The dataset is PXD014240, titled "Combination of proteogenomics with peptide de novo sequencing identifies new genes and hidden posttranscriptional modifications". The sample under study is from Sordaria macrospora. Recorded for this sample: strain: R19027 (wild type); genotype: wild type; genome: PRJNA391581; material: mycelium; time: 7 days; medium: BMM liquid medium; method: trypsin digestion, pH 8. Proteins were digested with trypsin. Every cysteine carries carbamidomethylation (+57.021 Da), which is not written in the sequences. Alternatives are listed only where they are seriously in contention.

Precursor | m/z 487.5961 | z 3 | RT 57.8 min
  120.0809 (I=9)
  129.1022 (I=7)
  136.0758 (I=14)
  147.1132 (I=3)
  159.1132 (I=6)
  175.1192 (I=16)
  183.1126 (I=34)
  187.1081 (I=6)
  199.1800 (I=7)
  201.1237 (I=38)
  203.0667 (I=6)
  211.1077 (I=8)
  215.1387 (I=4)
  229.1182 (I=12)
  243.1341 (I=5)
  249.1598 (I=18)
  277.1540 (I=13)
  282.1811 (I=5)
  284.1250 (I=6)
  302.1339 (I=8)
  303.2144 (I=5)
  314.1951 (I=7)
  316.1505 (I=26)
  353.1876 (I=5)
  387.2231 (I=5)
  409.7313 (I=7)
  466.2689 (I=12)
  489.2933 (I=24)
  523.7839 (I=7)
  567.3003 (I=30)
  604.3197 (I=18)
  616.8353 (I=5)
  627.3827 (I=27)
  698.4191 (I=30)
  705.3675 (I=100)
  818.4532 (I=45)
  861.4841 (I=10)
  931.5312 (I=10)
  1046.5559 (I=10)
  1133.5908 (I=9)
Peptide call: EVVSDLITDWKR
Conf.: confident, 99%
Precursor error: -0.4 ppm
Matched intensity: 68%
Bonds covered: 10 of 11
Taxon: Sordaria macrospora
Precursor neutral mass: 1459.766 Da
Peak identities: 175.12 -> y1+ | 303.21 -> y2+ | 489.29 -> y3+ | 604.32 -> y4+ | 705.37 -> y5+ | 353.19 -> y5++ | 818.45 -> y6+ | 409.73 -> y6++ | 931.53 -> y7+ | 466.27 -> y7++ | 1046.56 -> y8+ | 523.78 -> y8++ | 1133.59 -> y9+ | 567.30 -> y9++ | 616.84 -> y10++ | 229.12 -> b2+ | 211.11 -> b2-H2O+ | 201.12 -> a2+ | 159.11 -> int(VS-CO) | 187.11 -> int(VS) | 203.07 -> int(SD) | 215.14 -> int(IT) | 284.13 -> int(VSD-H2O) | 302.13 -> int(VSD) | 316.15 -> int(SDL)